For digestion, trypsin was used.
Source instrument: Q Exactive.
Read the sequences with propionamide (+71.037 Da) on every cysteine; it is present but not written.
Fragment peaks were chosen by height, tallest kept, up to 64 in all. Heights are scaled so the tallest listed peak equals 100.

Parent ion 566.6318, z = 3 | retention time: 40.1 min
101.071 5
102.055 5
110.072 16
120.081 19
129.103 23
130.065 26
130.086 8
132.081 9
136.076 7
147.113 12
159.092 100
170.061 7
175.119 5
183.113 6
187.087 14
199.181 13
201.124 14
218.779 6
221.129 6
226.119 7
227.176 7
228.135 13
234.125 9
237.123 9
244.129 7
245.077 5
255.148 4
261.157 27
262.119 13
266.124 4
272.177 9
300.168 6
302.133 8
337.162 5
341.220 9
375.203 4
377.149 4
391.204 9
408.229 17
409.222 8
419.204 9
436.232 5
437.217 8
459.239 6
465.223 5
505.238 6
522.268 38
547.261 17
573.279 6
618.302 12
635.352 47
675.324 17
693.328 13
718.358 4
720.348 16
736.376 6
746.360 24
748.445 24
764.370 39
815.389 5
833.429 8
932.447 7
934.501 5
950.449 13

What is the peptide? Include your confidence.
{"EVAHQAGAWLINFNK": "99%"}

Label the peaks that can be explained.
imm. Q = 101.071, a1 = 102.055, imm. H = 110.072, imm. F = 120.081, y1-H2O = 129.103, y1-NH3 = 130.086, y1 = 147.113, imm. W = 159.092, internal LI-CO = 199.181, a2 = 201.124, internal LI = 227.176, internal IN = 228.135, internal NF-CO = 234.125, y2-NH3 = 244.129, y2 = 261.157, internal NF = 262.119, internal HQ = 266.124, internal AHQ = 337.162, internal LIN = 341.220, internal INF = 375.203, y3 = 408.229, a4 = 409.222, b4-H2O = 419.204, internal VAHQ = 436.232, b4 = 437.217, y4-NH3 = 505.238, y4 = 522.268, b5-H2O = 547.261, b6-H2O = 618.302, y5 = 635.352, b7-H2O = 675.324, b7 = 693.328, a8 = 736.376, b8-H2O = 746.360, b8 = 764.370, b9-H2O = 932.447, b9 = 950.449

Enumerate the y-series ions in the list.
y1, y2, y3, y4 and y5.

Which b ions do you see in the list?
b4, b7, b8 and b9.